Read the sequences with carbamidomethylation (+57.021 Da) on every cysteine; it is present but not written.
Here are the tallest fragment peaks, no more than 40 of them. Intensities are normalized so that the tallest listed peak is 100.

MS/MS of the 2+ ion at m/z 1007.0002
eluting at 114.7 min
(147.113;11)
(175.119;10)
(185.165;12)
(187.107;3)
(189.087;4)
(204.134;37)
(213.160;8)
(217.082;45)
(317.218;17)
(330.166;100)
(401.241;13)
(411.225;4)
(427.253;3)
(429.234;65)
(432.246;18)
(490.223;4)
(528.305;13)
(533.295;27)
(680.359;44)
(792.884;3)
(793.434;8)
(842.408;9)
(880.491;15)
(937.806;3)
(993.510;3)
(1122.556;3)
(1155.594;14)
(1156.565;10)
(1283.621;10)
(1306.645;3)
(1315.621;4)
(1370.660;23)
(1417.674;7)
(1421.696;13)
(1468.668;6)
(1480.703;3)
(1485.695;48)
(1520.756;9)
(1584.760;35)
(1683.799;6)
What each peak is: 147.11 (y1) | 204.13 (y2) | 317.22 (y3) | 432.25 (y4) | 533.30 (y5) | 680.36 (y6) | 793.43 (y7) | 880.49 (y8) | 1283.62 (y11) | 1370.66 (y12) | 1485.70 (y13) | 1584.76 (y14) | 792.88 (y14 2+) | 1683.80 (y15) | 842.41 (y15 2+) | 217.08 (b2) | 330.17 (b3) | 429.23 (b4) | 528.31 (b5) | 1480.70 (b13) | 187.11 (y2-NH3) | 1421.70 (y13-CH4SO) | 1468.67 (y13-NH3) | 1520.76 (y14-CH4SO) | 411.23 (b4-H2O) | 1315.62 (b12-H2O) | 189.09 (a2) | 401.24 (a4) | 185.17 (internal LV-CO) | 213.16 (internal LV) | 427.25 (internal LVVD)
Suggested sequence: SELVVDSQM[+15.9949]QSIFTDIGK (confidence 99%)
Modifications: oxidation on M9 | Chemical formula: C86H141N21O32S | Mass error: +4.3 ppm | Explained intensity: 91% | Protein: Nuclear pore complex protein Nup160 (NUP160, Q12769) | Observed mass: 2011.986 Da

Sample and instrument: The analysed material came from Homo sapiens. The sample: material: glioblastoma cell line cells. Fragmentation type: HCD.